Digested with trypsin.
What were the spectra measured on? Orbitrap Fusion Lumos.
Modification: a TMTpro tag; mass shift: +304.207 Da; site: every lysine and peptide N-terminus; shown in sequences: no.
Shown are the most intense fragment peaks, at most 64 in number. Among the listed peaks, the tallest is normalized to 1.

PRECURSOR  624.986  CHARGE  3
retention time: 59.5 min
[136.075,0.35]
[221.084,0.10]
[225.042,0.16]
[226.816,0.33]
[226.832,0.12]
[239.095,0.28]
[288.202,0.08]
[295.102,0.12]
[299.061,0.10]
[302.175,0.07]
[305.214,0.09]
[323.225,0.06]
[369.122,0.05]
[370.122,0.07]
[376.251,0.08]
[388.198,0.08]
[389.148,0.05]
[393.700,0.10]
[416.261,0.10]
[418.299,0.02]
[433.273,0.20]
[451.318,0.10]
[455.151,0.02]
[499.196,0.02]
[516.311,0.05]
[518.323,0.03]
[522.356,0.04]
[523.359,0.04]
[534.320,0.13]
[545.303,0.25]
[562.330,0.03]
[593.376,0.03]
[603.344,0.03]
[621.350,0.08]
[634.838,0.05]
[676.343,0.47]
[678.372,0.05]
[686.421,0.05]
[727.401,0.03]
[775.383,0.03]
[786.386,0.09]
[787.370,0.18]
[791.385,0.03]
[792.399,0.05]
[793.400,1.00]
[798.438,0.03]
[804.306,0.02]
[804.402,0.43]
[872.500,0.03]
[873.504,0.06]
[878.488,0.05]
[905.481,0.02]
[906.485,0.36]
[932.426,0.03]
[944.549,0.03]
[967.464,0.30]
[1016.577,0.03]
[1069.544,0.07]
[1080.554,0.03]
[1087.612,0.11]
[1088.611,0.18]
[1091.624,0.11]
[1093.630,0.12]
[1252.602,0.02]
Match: QTSGDLYQMEQIR (prob. 0.99)
Modified residues: only the fixed ones | Chemical formula: C73[13C]7H130N20[15N]2O27S | Monoisotopic mass: 1871.9372 Da | Share of listed intensity explained: 61% | Bonds covered: 11 of 12 | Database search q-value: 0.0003 | Order taken from the database: I12-R13
Fragment matches:
[136.075,0.35] Y immonium
[221.084,0.10] n/a
[225.042,0.16] n/a
[226.816,0.33] n/a
[226.832,0.12] n/a
[239.095,0.28] n/a
[288.202,0.08] y2
[295.102,0.12] n/a
[299.061,0.10] n/a
[302.175,0.07] n/a
[305.214,0.09] tag ion
[323.225,0.06] n/a
[369.122,0.05] n/a
[370.122,0.07] n/a
[376.251,0.08] n/a
[388.198,0.08] n/a
[389.148,0.05] int QME
[393.700,0.10] y6-H2O^2
[416.261,0.10] y3
[418.299,0.02] n/a
[433.273,0.20] b1
[451.318,0.10] n/a
[455.151,0.02] n/a
[499.196,0.02] n/a
[516.311,0.05] b2-H2O
[518.323,0.03] n/a
[522.356,0.04] n/a
[523.359,0.04] n/a
[534.320,0.13] b2
[545.303,0.25] y4
[562.330,0.03] n/a
[593.376,0.03] n/a
[603.344,0.03] b3-H2O
[621.350,0.08] b3
[634.838,0.05] n/a
[676.343,0.47] y5
[678.372,0.05] b4
[686.421,0.05] n/a
[727.401,0.03] n/a
[775.383,0.03] b5-H2O
[786.386,0.09] y6-H2O
[787.370,0.18] y6-NH3
[791.385,0.03] n/a
[792.399,0.05] n/a
[793.400,1.00] b5
[798.438,0.03] n/a
[804.306,0.02] n/a
[804.402,0.43] y6
[872.500,0.03] n/a
[873.504,0.06] n/a
[878.488,0.05] a6
[905.481,0.02] n/a
[906.485,0.36] b6
[932.426,0.03] n/a
[944.549,0.03] n/a
[967.464,0.30] y7
[1016.577,0.03] n/a
[1069.544,0.07] b7
[1080.554,0.03] y8
[1087.612,0.11] n/a
[1088.611,0.18] n/a
[1091.624,0.11] n/a
[1093.630,0.12] n/a
[1252.602,0.02] y10